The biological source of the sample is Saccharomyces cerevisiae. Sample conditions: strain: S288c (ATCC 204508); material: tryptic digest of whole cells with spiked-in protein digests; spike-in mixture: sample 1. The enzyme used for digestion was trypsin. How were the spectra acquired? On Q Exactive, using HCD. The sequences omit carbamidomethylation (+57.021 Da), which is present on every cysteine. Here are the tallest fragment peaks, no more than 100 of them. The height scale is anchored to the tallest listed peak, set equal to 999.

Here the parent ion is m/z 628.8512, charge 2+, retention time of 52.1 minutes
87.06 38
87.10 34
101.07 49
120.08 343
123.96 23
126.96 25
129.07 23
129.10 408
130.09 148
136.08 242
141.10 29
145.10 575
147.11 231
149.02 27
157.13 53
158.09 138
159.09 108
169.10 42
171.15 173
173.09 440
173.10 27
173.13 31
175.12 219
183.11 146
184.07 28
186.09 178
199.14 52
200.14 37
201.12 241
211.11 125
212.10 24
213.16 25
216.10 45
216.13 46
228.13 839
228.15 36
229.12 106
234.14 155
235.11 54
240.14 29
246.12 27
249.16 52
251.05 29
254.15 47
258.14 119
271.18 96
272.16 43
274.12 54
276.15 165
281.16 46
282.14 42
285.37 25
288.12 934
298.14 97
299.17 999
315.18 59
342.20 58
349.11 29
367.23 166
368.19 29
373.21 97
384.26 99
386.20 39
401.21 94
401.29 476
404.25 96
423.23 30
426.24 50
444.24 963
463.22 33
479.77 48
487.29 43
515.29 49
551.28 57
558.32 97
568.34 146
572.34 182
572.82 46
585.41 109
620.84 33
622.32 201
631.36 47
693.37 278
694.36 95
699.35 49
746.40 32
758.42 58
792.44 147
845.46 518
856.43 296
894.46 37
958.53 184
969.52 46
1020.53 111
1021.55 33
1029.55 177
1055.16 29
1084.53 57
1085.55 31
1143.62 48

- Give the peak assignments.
    147.11 y_1
  276.15 y_2
  444.24 y_4
  572.34 y_5
  758.42 y_6
  845.46 y_7
  423.23 y_7++
  958.53 y_8
  479.77 y_8++
  1029.55 y_9
  515.29 y_9++
  1143.62 y_10
  228.13 b_2
  299.17 b_3
  129.10 y_1-H2O
  130.09 y_1-NH3
  258.14 y_2-H2O
  426.24 y_4-H2O
  211.11 b_2-NH3
  281.16 b_3-H2O
  282.14 b_3-NH3
  200.14 a_2
  271.18 a_3
  254.15 int(AIS-H2O)
  272.16 int(AIS)
  386.20 int(NAIS)
  87.06 N immonium
  159.09 W immonium

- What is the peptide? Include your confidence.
  INAISWKPAEK
ID confidence: 0.99

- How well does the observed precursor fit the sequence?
  The m/z should be 628.8535 in theory, so the error is -3.7 ppm.